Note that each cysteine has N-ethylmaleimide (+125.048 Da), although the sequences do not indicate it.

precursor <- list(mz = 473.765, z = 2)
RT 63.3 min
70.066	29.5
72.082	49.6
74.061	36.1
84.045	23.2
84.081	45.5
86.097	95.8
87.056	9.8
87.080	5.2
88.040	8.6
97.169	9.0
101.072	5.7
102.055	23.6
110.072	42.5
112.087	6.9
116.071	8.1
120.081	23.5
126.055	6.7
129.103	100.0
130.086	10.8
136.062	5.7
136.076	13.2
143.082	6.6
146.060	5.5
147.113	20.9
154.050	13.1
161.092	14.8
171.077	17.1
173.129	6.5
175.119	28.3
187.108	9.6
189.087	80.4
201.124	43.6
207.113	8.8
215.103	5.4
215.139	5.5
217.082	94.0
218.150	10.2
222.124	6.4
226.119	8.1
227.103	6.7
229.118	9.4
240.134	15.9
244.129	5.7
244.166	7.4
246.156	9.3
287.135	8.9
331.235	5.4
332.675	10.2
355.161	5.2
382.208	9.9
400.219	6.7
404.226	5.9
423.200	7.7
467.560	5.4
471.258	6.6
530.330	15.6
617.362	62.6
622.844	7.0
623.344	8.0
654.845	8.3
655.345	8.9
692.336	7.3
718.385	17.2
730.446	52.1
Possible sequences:
#1 SEISAQLAK (0.99)
Elemental formula: C40H71N11O15
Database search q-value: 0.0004
Protein match: Rab11 interacting protein, isoform A (Rip11, Q9VWS3)
Taxon: Drosophila melanogaster
Peak annotations: 84.045 imm E-H2O, 84.081 imm K-NH3, 86.097 imm L/I, 101.072 imm Q, 102.055 imm E, 129.103 y1-H2O, 130.086 y1-NH3, 147.113 y1, 189.087 a2, 201.124 y2-NH3, 217.082 b2, 218.150 y2, 287.135 int SAQ, 331.235 y3, 400.219 int ISAQ, 530.330 y5, 617.362 y6, 730.446 y7

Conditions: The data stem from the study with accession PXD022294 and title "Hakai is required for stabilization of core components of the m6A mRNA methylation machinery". Species sampled: Drosophila melanogaster. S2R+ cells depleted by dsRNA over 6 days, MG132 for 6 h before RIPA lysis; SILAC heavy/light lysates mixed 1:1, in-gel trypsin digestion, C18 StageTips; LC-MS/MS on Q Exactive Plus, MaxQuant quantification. Sample conditions: strain: S2R+; material: cells; genotype: control knockdown (lacZ dsRNA). Proteins were cut into peptides with trypsin. MS2 spectra: HCD, acquired on Q Exactive Plus.